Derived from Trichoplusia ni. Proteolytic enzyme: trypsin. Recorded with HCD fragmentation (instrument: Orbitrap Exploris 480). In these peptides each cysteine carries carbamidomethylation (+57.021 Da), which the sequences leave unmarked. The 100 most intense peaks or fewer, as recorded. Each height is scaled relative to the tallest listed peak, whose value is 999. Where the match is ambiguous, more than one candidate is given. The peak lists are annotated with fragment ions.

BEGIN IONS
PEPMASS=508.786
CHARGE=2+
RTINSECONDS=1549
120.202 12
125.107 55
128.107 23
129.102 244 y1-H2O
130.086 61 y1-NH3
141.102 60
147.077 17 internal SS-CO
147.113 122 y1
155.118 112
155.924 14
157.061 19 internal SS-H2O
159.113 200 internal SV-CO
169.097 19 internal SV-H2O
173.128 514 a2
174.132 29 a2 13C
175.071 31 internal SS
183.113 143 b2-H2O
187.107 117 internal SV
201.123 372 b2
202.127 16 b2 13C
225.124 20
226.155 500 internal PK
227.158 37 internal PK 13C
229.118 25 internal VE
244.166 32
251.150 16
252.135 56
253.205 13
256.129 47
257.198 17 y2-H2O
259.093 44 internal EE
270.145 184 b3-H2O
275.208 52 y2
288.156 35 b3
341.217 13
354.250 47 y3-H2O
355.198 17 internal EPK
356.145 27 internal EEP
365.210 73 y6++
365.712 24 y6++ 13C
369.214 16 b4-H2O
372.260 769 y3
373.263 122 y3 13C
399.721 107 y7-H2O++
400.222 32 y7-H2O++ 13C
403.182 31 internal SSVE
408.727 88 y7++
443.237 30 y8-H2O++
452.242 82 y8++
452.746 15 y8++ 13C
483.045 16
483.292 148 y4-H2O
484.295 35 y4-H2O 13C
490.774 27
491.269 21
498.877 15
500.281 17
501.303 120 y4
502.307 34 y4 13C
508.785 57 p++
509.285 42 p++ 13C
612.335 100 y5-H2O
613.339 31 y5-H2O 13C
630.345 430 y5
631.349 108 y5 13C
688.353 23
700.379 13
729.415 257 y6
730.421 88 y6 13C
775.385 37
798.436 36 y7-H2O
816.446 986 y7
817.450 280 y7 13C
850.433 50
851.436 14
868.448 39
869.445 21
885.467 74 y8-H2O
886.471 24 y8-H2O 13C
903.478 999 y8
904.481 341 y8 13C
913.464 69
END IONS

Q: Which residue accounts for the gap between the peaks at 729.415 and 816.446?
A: It works out to 87.031, which fits serine (S) (residue mass 87.032).

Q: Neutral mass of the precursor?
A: That works out to 1015.557 Da: (m/z − 1.00728) × 2.

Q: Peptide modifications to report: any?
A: No, there is none to report.

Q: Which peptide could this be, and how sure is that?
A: LSSVEEPKK
P(correct): 99%

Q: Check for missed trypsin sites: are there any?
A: Yes, 1: after K8.

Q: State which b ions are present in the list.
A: b2 and b3.

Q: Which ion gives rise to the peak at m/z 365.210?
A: m/z 365.210 is y6++: the last 6 residues (VEEPKK), charge 2+.